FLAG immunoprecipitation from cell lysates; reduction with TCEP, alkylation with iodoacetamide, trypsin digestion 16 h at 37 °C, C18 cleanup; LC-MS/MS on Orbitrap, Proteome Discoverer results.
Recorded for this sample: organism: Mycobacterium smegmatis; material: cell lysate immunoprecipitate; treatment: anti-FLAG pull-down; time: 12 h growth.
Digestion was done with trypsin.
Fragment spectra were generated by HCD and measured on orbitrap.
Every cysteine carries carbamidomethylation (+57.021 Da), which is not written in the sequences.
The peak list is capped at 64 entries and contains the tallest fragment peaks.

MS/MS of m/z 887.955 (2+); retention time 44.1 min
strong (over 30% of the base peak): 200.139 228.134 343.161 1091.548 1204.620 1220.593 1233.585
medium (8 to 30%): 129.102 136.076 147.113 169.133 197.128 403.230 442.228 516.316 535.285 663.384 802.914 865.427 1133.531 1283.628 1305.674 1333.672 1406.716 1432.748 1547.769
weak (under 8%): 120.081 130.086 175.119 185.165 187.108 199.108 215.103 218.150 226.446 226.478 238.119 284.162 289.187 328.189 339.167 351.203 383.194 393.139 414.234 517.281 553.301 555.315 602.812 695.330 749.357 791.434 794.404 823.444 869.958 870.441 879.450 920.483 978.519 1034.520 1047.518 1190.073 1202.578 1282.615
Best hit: LGPTTTPELAVEYVER
Confidence: 90%
Could also be: -
Molecular formula: C79H127N19O27
Bonds covered: 10 of 15
What each peak is: 1204.620 = y10, 1305.674 = y11, 403.230 = y3, 1406.716 = y12, 802.914 = y14^2, 865.427 = y7, 136.076 = immonium Y, 553.301 = b6-H2O, 879.450 = parent-NH3^2, 978.519 = y8, 351.203 = b4-H2O, 602.812 = y10^2, 175.119 = y1, 695.330 = y5, 794.404 = y6